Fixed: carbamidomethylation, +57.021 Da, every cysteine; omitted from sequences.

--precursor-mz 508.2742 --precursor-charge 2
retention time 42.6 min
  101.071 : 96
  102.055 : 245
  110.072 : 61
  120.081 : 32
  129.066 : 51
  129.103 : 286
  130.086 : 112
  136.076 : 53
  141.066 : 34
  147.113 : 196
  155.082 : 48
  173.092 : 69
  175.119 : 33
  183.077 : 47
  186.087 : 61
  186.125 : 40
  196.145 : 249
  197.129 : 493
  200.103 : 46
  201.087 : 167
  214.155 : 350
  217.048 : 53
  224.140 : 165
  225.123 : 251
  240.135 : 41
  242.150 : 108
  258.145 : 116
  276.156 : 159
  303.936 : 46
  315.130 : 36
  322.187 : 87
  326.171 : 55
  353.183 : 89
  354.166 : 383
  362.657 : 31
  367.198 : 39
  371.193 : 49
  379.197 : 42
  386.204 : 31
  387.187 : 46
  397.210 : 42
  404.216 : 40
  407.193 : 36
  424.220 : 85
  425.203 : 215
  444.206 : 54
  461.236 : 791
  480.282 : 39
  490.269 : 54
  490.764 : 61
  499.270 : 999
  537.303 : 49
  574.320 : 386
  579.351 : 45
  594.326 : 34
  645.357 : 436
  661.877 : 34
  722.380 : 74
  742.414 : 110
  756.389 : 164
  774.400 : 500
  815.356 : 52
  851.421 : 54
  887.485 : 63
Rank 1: QLEALGQEK
Probability: 0.99
Competing matches: n/a
Elemental formula: C43H74N12O16; Theoretical neutral mass: 1014.5346 Da; Cleavages seen: 8 of 8; Taxon: Mus musculus; Neutral mass: 1014.534 Da; Stretches of unproven order: none
Ion assignments: a1+ at 101.071, imm E at 102.055, y1-H2O+ at 129.103, y1-NH3+ at 130.086, y1+ at 147.113, EA-CO internal at 173.092, EA-H2O internal at 183.077, GQ internal at 186.087, EA internal at 201.087, a2+ at 214.155, b2-H2O+ at 224.140, b2-NH3+ at 225.123, b2+ at 242.150, y2-H2O+ at 258.145, y2+ at 276.156, GQE internal at 315.130, b3-H2O+ at 353.183, b3-NH3+ at 354.166, b3+ at 371.193, y3-H2O+ at 386.204, y3-NH3+ at 387.187, y3+ at 404.216, b4-H2O+ at 424.220, b4-NH3+ at 425.203, y4-NH3+ at 444.206, y4+ at 461.236, prec-H2O++ at 499.270, b5-H2O+ at 537.303, y5+ at 574.320, b6-H2O+ at 594.326, y6+ at 645.357, b7-H2O+ at 722.380, y7-H2O+ at 756.389, y7+ at 774.400, b8-H2O+ at 851.421, y8+ at 887.485
Looks chimeric with: SGKYVLGYK (2+, m/z 507.79): y3+ at 367.198, y4+ at 480.282, y5+ at 579.351, y6+ at 742.414

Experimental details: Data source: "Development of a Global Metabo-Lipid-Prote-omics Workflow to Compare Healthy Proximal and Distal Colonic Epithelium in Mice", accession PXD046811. Material from Mus musculus was analysed. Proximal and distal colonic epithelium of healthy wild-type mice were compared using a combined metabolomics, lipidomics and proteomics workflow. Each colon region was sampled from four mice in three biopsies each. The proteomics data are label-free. The protein sample was treated with trypsin for digestion. Peptides were fragmented with HCD and the spectra were recorded on Q Exactive HF-X.